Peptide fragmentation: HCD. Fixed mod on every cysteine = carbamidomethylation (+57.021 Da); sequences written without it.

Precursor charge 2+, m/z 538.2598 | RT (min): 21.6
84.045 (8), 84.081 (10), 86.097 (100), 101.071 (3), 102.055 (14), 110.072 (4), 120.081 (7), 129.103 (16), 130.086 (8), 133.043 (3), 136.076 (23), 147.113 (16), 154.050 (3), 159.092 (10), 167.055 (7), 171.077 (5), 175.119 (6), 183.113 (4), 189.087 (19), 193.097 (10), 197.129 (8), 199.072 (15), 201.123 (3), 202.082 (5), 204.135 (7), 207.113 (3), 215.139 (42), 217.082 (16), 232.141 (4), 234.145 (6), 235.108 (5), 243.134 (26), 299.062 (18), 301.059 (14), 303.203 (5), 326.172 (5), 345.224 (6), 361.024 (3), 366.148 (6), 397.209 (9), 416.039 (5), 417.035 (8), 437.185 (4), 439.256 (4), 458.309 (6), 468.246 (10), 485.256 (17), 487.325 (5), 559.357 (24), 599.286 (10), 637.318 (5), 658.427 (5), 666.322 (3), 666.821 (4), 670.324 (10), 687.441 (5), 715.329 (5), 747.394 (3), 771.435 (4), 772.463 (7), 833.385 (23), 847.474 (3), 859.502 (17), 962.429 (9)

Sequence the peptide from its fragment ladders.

Precursor record: m/z 538.2598 | charge 2+ | neutral mass 1074.505 Da.

Take water plus a proton (19.018) as the start and read the y series from the C-terminus:
y1 147.113: +128.095 = K
y2 234.145: +87.032 = S
y3 397.209: +163.064 = Y
y4 468.246: +71.037 = A
y5 599.286: +131.040 = M
y6 670.324: +71.038 = A
y7 833.385: +163.061 = Y
y8 962.429: +129.044 = E
From the final y ion to the full peptide (MH+): 113.08 = L/I

The matched peptide is IEYAMAYSK, calculated mass 1074.506 Da. The masses do not tell L from I, so that choice is not read from the ladders.

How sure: 0.99
Ions assigned: 147.113 y1+, 234.145 y2+, 397.209 y3+, 468.246 y4+, 599.286 y5+, 670.324 y6+, 833.385 y7+, 962.429 y8+, 243.134 b2+, 129.103 y1-H2O+, 130.086 y1-NH3+, 215.139 a2+, 207.113 internal YA-CO, 235.108 internal YA, 366.148 internal YAM, 437.185 internal YAMA, 84.045 E-H2O immonium, 84.081 K-NH3 immonium, 86.097 L/I immonium, 102.055 E immonium, 136.076 Y immonium